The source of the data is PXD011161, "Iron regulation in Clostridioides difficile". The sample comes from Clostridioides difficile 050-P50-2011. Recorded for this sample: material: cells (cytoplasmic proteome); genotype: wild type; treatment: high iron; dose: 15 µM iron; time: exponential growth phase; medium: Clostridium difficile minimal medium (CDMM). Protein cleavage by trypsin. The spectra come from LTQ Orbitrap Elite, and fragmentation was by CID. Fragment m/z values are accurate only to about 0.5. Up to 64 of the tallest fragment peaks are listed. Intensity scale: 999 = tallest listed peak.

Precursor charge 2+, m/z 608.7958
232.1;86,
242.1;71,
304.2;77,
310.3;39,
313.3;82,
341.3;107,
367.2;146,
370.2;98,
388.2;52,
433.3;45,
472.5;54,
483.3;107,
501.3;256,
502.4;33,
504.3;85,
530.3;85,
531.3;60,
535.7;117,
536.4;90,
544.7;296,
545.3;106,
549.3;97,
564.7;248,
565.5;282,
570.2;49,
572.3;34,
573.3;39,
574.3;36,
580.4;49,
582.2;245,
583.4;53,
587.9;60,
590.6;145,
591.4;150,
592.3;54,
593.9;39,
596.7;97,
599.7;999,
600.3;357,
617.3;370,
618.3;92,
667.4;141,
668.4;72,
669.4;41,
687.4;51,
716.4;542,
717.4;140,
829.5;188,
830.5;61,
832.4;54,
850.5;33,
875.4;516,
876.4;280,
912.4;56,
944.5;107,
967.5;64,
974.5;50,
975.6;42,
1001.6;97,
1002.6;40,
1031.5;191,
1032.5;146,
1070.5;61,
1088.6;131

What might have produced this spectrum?
GASGDIVSYGYK
Probability: 0.99

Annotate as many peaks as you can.
310.3 -> y2 | 367.2 -> y3 | 530.3 -> y4 | 617.3 -> y5 | 716.4 -> y6 | 829.5 -> y7 | 944.5 -> y8 | 1001.6 -> y9 | 1088.6 -> y10 | 544.7 -> y10 2+ | 580.4 -> y11 2+ | 388.2 -> b5 | 687.4 -> b8 | 850.5 -> b9 | 370.2 -> b5-H2O | 483.3 -> b6-H2O | 832.4 -> b9-H2O | 572.3 -> a7 | 501.3 -> b6 or y9 2+ | 599.7 -> p-H2O 2+ | 618.3 -> y5 isotope | 717.4 -> y6 isotope | 830.5 -> y7 isotope | 1002.6 -> y9 isotope

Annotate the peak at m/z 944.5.
Ion y8 is the peak at m/z 944.5: the last 8 residues (DIVSYGYK), charge 1+.